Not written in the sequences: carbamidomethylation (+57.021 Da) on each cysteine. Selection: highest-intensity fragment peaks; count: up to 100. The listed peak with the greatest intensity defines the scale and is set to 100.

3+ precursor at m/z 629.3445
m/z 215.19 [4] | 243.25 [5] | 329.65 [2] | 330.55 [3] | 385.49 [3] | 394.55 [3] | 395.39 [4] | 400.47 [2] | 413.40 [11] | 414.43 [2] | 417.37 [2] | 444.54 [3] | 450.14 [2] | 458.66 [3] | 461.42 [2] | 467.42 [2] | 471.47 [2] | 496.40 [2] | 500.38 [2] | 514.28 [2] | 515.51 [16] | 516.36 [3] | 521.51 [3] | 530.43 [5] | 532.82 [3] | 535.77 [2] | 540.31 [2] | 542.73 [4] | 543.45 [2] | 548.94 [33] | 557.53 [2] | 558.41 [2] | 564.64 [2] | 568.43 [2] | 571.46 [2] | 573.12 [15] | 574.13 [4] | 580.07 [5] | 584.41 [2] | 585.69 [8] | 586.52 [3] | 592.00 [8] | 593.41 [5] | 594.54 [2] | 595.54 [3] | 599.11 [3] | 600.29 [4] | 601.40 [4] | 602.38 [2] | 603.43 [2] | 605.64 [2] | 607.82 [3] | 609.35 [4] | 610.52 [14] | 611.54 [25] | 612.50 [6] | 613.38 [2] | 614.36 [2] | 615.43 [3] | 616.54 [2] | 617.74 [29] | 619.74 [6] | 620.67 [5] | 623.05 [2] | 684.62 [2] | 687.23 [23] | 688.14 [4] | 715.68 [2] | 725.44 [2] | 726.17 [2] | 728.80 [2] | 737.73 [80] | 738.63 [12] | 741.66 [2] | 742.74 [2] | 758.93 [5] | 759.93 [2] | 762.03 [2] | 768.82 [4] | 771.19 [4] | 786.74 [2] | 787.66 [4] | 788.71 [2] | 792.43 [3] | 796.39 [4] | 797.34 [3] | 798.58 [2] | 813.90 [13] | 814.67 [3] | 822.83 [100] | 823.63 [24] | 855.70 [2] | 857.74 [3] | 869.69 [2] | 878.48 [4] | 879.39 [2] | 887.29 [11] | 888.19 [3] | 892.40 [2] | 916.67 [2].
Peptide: LEK[Acetyl]TIDDLEEKLAQAK (0.90)
Monoisotopic mass: 1885.0044 Da
Share of listed intensity explained: 54%
Source protein: Tropomyosin alpha-4 chain (TPM4, P67936)
Location: 213-228
Measured neutral mass: 1885.012 Da
Stretches of unproven order: I5-D6, L8-E9, E10-K11, A13-K16
Matched peaks: 417.37 -> y4, 530.43 -> y5, 787.66 -> y7, 515.51 -> y9^2+, 573.12 -> y10^2+, 687.23 -> y12^2+, 737.73 -> y13^2+, 822.83 -> y14^2+, 548.94 -> y14^3+, 887.29 -> y15^2+, 592.00 -> y15^3+, 243.25 -> b2, 413.40 -> b3, 514.28 -> b4, 496.40 -> b4-H2O, 610.52 -> b5-NH3, 215.19 -> a2, 813.90 -> y14-H2O^2+ or y14-NH3^2+, 414.43 -> b3 M+1, 788.71 -> y7 M+1

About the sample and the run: The biological material was derived from Homo sapiens. Recorded for this sample: material: carotid atherosclerotic plaque tissue; clinical group: carotid atherosclerosis; method: SDS-PAGE in-gel tryptic digest, label-free LC-MS/MS; fraction: gel band 14. Digest: trypsin. The spectra were recorded with CID fragmentation. Fragment m/z values are accurate only to about 0.5.